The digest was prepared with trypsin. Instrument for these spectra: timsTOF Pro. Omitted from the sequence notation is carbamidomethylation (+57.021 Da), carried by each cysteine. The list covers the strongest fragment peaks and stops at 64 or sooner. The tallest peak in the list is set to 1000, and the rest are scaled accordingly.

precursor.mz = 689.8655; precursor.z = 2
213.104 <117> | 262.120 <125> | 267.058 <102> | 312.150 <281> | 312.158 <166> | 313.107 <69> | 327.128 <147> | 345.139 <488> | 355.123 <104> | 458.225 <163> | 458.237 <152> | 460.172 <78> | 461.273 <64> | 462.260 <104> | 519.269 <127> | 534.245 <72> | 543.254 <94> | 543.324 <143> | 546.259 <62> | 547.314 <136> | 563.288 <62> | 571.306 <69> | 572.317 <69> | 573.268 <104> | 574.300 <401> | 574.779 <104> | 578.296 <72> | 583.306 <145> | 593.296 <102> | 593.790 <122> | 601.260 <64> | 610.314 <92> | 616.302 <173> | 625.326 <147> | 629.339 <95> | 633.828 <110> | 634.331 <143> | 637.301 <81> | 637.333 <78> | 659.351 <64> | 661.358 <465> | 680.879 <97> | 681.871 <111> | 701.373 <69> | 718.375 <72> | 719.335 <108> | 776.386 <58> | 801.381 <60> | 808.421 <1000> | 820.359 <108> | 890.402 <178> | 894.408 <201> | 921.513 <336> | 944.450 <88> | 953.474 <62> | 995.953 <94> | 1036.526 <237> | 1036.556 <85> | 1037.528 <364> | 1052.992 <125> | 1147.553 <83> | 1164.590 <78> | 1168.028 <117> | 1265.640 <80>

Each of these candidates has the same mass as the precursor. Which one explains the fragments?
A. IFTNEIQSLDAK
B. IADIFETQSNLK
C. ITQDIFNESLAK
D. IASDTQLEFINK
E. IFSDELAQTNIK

The answer is C, ITQDIFNESLAK.

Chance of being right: 99%
Annotated peaks:
327.128 int(TQD-H2O)
345.139 int(TQD)
458.225 b4
547.314 y5
571.306 b5
661.358 y6
718.375 b6
808.421 y7
921.513 y8
944.450 b8-NH3
1036.526 y9
1147.553 y10-NH3
1164.590 y10
1265.640 y11